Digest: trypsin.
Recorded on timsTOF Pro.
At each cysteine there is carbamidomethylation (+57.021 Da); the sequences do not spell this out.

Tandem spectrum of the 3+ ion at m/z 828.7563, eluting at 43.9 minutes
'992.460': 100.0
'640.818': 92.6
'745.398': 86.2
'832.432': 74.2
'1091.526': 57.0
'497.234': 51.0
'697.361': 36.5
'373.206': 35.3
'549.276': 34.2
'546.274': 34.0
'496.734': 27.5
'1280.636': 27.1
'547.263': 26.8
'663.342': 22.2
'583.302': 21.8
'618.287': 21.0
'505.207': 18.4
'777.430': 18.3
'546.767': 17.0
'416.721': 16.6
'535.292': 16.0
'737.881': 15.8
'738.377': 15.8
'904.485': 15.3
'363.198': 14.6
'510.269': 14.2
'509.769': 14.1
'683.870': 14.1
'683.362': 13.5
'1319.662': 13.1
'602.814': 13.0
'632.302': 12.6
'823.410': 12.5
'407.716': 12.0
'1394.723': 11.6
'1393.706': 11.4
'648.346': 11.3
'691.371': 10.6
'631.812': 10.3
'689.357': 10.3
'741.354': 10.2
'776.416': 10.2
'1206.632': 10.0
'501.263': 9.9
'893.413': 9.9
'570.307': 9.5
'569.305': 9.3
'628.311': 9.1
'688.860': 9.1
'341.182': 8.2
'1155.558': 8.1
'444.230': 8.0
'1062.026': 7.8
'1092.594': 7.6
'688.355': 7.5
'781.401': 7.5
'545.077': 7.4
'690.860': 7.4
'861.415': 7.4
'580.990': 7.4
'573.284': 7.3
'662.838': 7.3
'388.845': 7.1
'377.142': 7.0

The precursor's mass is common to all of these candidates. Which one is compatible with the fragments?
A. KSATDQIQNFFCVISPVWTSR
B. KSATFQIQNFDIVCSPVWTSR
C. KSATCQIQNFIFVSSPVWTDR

Option B. Count of matched b and y ions: 11 for A, 24 for B and 1 for C.

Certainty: fairly confident, 90%
Ion assignments: 363.198 -> y3, 373.206 -> y6(2+), 377.142 -> int NFD, 407.716 -> y7-H2O(2+), 416.721 -> y7(2+), 444.230 -> b8-NH3(2+), 496.734 -> y8(2+), 501.263 -> b9-NH3(2+), 505.207 -> int QNFD, 509.769 -> b9(2+), 510.269 -> b9(2+) iso1, 535.292 -> b5, 546.274 -> y9(2+), 549.276 -> y4, 583.302 -> b10(2+), 602.814 -> y10(2+), 631.812 -> b11-H2O(2+), 632.302 -> b11-NH3(2+), 640.818 -> b11(2+), 648.346 -> y5, 663.342 -> b6, 688.355 -> b12-H2O(2+), 688.860 -> b12-H2O(2+) iso1, 689.357 -> b12-H2O(2+) iso2, 697.361 -> b12(2+), 737.881 -> b13-H2O(2+), 738.377 -> b13-NH3(2+), 745.398 -> y6, 776.416 -> b7, 832.432 -> y7, 861.415 -> b15-H2O(2+), 904.485 -> b8, 992.460 -> y8, 1091.526 -> y9, 1155.558 -> b20(2+), 1280.636 -> b11, 1319.662 -> y11, 1393.706 -> b12